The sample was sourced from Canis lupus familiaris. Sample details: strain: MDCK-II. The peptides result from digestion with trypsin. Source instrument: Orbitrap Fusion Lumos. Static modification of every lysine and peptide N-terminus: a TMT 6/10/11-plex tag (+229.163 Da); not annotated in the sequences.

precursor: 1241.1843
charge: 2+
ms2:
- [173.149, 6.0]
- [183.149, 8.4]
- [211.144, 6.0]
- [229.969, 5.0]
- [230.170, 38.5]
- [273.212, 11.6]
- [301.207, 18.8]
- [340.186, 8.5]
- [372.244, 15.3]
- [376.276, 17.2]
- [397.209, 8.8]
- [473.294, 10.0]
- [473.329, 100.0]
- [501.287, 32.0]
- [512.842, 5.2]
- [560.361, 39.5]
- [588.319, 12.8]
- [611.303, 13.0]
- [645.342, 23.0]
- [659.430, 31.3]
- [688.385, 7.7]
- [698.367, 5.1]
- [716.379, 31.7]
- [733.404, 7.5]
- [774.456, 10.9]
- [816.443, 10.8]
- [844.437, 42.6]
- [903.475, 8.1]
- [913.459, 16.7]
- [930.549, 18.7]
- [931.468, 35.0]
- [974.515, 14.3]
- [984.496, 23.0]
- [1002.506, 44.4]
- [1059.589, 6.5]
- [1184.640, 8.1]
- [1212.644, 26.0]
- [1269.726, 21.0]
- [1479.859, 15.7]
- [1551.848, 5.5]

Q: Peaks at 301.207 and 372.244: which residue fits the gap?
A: The spacing comes out at 71.037. That corresponds to alanine (A), residue mass 71.037.

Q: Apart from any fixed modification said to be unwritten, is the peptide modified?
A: No modification to report.

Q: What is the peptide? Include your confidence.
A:
1) AAESGAQSAPLPLEGVDVSPK: 0.99

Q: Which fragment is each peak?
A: PL-CO internal 183.149; PL internal 211.144; intact tag 230.170; a1 273.212; b1 301.207; PLE internal 340.186; b2 372.244; y1 376.276; PLEG internal 397.209; a3 473.294; y2 473.329; b3 501.287; y3 560.361; b4 588.319; PLEGVD internal 611.303; b5 645.342; y4 659.430; a6 688.385; b6-H2O 698.367; b6 716.379; y5 774.456; a7 816.443; b7 844.437; a8 903.475; b8-H2O 913.459; y7 930.549; b8 931.468; a9 974.515; b9-H2O 984.496; b9 1002.506; y8 1059.589; b11 1212.644; y10 1269.726; y12 1479.859

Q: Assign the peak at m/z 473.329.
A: The peak at m/z 473.329 is y2: the last 2 residues (PK), charge 1+.

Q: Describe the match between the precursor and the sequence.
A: Computed m/z 1241.1837, giving +0.5 ppm error.

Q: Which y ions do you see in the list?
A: y1, y2, y3, y4, y5, y7, y8, y10 and y12.